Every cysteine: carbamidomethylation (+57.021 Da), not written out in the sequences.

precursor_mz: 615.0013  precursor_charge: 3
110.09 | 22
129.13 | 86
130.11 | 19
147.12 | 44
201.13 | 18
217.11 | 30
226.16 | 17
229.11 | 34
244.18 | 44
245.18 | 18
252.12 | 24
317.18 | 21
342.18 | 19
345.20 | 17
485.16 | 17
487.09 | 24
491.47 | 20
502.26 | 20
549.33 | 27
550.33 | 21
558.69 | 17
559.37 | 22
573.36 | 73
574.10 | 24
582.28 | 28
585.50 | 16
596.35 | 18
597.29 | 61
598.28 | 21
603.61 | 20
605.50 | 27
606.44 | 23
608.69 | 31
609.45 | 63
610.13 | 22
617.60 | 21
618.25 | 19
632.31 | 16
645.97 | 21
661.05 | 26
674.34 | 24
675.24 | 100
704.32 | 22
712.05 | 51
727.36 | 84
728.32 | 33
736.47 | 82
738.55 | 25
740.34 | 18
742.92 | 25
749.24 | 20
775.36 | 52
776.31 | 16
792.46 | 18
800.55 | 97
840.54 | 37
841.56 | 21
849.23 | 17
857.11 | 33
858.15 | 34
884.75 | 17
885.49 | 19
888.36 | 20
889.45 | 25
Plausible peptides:
1. KGGEIEILNNTDNKGIK (firm, 99%)
Precursor mass error: -1.4 ppm
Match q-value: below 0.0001
From protein: Ras GTPase-activating-like protein IQGAP2 (Iqgap2, Q3UQ44)
Species: Mus musculus
Measured neutral mass: 1841.982 Da
Stretches of unproven order: G2-E4, E6-I7, N13-K14, G15-I16
Matched peaks: 129.13 (y1-H2O+); 147.12 (y1+); 226.16 (b3-NH3+); 317.18 (y3+); 485.16 (b5+); 491.47 (y13+++); 502.26 (y9++); 558.69 (y10++); 559.37 (y5+); 585.50 (b11++); 596.35 (b6-H2O+); 674.34 (y6+); 727.36 (b7+); 728.32 (b7+ M+1); 736.47 (y13++); 775.36 (y7+); 776.31 (y7+ M+1); 840.54 (b8+); 841.56 (b8+ M+1); 849.23 (b16++ or y16-H2O++); 858.15 (y16++); 889.45 (y8+)

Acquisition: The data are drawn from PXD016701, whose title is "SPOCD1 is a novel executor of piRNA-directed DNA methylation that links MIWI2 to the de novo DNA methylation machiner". Sample from Mus musculus. Sample details: material: foetal testis; time: embryonic day 16.5; genotype: Spocd1 HA-tagged (Spocd1HA/+); treatment: benzonase; extract: anti-HA immunoprecipitation. Proteins were digested with trypsin. Fragment spectra were generated by HCD and measured on Orbitrap Fusion Lumos. Fragment masses are of low resolution, good to about 0.5 m/z.